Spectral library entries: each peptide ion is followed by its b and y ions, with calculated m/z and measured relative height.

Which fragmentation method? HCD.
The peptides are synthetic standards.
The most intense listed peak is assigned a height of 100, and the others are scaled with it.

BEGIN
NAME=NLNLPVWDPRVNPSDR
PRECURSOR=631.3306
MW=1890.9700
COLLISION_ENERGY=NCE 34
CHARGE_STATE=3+
#Mass, Relative, assignment
175.12, 12, y1
228.13, 19, b2
342.18, 11, b3
455.26, 3, b4
470.75, 100, y8^2+
474.23, 2, y4
621.30, 2, y10^2+
670.84, 2, y11^2+
687.34, 2, y6
719.37, 31, y12^2+
775.91, 6, y13^2+
832.93, 11, y14^2+
940.50, 3, y8
END

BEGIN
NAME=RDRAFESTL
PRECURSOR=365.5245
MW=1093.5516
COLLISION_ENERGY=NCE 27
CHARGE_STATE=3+
#Mass, Relative, assignment
132.10, 85, y1
214.62, 7, b3^2+
233.15, 9, y2
250.14, 5, b4^2+
272.14, 7, b2
323.67, 25, b5^2+
388.20, 93, b6^2+
431.71, 91, b7^2+
482.24, 100, b8^2+
862.42, 2, b7
END

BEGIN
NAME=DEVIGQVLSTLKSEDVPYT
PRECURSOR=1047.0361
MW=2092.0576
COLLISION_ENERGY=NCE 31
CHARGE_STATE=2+
#Mass, Relative, assignment
245.08, 33, b2
283.13, 21, y2
344.15, 41, b3
380.18, 100, y3
457.23, 10, b4
479.25, 4, y4
514.25, 4, b5
642.31, 12, b6
741.38, 19, b7
854.46, 11, b8
875.47, 2, y16^2+
938.45, 5, y8
941.49, 4, b9
1042.54, 1, b10
1051.53, 2, y9
1152.58, 3, y10
1239.61, 5, y11
1352.69, 5, y12
1370.75, 5, b13
1451.76, 2, y13
1499.80, 1, b14
1614.82, 7, b15
1636.84, 2, y15
1713.89, 7, b16
END